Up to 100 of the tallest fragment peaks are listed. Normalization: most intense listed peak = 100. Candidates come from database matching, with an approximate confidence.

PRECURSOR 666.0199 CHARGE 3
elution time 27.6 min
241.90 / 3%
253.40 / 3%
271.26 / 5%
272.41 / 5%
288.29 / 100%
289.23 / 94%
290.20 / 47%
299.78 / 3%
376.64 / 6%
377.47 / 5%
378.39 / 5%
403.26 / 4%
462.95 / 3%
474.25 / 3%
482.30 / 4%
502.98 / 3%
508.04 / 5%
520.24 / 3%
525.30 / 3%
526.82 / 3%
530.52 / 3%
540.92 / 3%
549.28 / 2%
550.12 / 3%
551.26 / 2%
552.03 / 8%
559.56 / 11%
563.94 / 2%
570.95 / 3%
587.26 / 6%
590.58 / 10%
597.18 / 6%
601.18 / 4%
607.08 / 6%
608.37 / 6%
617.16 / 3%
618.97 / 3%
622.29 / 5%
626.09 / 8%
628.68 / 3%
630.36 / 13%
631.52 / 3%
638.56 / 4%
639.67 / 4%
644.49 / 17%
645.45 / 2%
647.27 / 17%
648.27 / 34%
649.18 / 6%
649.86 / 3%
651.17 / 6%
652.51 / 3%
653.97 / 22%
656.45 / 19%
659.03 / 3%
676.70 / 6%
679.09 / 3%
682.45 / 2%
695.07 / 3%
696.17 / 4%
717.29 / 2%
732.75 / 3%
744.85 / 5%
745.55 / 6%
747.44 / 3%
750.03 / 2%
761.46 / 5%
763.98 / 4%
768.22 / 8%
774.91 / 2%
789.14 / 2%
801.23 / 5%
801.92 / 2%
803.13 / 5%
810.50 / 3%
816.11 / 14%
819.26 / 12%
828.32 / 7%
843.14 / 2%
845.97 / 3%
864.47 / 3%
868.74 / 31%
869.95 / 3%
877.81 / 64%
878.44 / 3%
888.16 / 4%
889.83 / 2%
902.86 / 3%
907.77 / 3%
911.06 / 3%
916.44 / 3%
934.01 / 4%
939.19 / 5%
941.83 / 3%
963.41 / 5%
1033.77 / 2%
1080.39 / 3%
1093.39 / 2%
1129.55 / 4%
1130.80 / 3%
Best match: IQVEHPVTEM[Oxidation]ATGIDIVK
Confidence: firm, 99%
Alternative assignments: nothing close
Elemental formula: C87H146N22O29S | Calculated monoisotopic mass: 1995.0347 Da | Precursor error: +1.6 ppm | Intensity explained: 19% | Backbone bonds with an ion: 9 of 17 | Organism: Trichococcus patagoniensis | Measured neutral mass: 1995.038 Da
Interpreted peaks: [(474.25, "y4"), (587.26, "y5"), (644.49, "y6"), (816.11, "y8"), (963.41, "y9"), (647.27, "y12^2+"), (877.81, "y16^2+"), (590.58, "b10^2+"), (626.09, "b11^2+"), (819.26, "b15^2+"), (645.45, "y6 13C")]

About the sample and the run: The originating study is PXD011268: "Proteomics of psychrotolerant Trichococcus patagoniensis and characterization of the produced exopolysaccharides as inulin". The sample material stems from Trichococcus patagoniensis. Recorded for this sample: strain: DSM 18806T; material: cells; treatment: growth at 30 °C; extract: French press lysate, in-gel tryptic digest; fraction: gel slice b. Digested with trypsin. For these measurements the instrument was LTQ Orbitrap and fragmentation was done by CID. The fragment scans are low resolution (about ±0.5 m/z).